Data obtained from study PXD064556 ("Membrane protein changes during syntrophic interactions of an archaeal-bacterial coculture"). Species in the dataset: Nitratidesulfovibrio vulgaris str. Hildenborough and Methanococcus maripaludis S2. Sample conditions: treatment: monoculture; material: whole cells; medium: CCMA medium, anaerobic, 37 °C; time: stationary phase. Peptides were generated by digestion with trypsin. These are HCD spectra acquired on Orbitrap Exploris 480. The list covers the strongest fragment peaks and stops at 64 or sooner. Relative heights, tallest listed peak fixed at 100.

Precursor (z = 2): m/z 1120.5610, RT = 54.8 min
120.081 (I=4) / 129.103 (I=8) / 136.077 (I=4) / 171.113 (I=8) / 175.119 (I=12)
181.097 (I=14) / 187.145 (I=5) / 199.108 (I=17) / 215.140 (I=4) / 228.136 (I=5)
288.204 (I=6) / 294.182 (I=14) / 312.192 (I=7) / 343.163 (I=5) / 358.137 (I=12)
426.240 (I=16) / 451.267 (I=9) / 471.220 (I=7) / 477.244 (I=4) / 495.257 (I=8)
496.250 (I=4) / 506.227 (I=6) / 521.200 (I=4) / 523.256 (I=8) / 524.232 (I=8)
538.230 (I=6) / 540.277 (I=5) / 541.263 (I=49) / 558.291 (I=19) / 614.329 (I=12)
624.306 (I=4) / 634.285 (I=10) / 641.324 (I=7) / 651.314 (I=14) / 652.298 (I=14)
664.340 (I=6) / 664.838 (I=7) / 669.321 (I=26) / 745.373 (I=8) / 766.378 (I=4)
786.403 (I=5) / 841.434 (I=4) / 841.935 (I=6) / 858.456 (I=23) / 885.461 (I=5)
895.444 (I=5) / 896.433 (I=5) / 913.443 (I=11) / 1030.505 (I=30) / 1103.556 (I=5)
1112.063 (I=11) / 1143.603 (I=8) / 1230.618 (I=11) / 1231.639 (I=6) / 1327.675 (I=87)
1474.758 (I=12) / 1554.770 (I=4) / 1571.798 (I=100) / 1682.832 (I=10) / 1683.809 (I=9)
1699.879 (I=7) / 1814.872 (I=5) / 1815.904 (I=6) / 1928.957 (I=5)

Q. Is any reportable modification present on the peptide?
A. No, there is none to report.

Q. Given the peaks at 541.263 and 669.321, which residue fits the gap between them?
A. Between the peaks lies a gap of 128.058, matching glutamine (Q), for which the residue mass is 128.059.

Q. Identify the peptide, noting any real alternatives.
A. PTINDQPFPSIGDLMYYLR (near certain)

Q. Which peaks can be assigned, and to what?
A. F immonium (120.081) | Y immonium (136.077) | a2 (171.113) | y1 (175.119) | b2-H2O (181.097) | internal-TI-CO (187.145) | b2 (199.108) | internal-TI (215.140) | internal-IN (228.136) | y2 (288.204) | b3-H2O (294.182) | b3 (312.192) | internal-IND (343.163) | internal-NDQ (358.137) | b4 (426.240) | y3 (451.267) | internal-INDQ (471.220) | b5-H2O (523.256) | b5-NH3 (524.232) | b5 (541.263) | y4 (614.329) | a6 (641.324) | b6-H2O (651.314) | b6-NH3 (652.298) | y11++ (664.340) | y11++ isotope (664.838) | b6 (669.321) | y5 (745.373) | b7 (766.378) | y13++ (786.403) | y6-NH3 (841.434) | y6 (858.456) | b8 (913.443) | y8 (1030.505) | y10 (1230.618) | y11 (1327.675) | y13-NH3 (1554.770) | y13 (1571.798) | y14-NH3 (1682.832) | y15 (1814.872)

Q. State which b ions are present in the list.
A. b2, b3, b4, b5, b6, b7 and b8.

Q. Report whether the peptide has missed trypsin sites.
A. None present.